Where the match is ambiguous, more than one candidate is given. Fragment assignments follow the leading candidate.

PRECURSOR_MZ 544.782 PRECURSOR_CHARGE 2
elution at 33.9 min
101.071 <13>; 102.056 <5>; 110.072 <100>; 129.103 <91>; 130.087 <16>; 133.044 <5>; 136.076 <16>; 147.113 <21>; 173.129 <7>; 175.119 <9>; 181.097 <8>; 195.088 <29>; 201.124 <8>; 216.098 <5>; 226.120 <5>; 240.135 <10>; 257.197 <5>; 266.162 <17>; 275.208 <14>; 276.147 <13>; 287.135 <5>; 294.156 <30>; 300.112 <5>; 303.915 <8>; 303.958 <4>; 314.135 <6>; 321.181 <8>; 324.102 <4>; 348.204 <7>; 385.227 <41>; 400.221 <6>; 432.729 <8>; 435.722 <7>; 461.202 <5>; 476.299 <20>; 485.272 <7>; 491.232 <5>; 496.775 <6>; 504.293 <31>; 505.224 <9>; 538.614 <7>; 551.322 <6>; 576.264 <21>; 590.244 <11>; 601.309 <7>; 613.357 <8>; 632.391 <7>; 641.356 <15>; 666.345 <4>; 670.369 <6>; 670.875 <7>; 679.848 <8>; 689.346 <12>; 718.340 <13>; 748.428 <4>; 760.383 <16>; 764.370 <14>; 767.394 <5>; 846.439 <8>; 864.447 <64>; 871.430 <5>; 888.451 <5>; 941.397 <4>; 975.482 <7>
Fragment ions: 147.113 -> y1 +K | 505.224 -> y5 | 576.264 -> y6 +A | 689.346 -> y7 +I | 760.383 -> y8 +A | 888.451 -> y9 +Q | 975.482 -> y10 +S | 201.124 -> b2 +LS | 400.221 -> b4 +QA | 641.356 -> b7 +IAG | 129.103 -> y1-H2O | 130.087 -> y1-NH3 | 871.430 -> y9-NH3 | 435.722 -> y9-H2O++ | 173.129 -> a2 | 101.071 -> imm. Q | 102.056 -> imm. E
Top candidate: LSQAIAGGDEK (near certain)
Elemental formula: C45H77N13O18
Intensity explained: 30%
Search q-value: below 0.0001
From protein: Sharpin (Sharpin, Q91WA6)
Location: 176-186
Precursor neutral mass: 1087.549 Da

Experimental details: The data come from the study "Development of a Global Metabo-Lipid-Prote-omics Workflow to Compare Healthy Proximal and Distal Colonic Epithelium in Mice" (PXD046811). Source organism: Mus musculus. Conditions of this sample: genotype: wild type; health: healthy. The proteins underwent trypsin digestion. The measurements used Q Exactive HF-X as the mass spectrometer and HCD for fragmentation.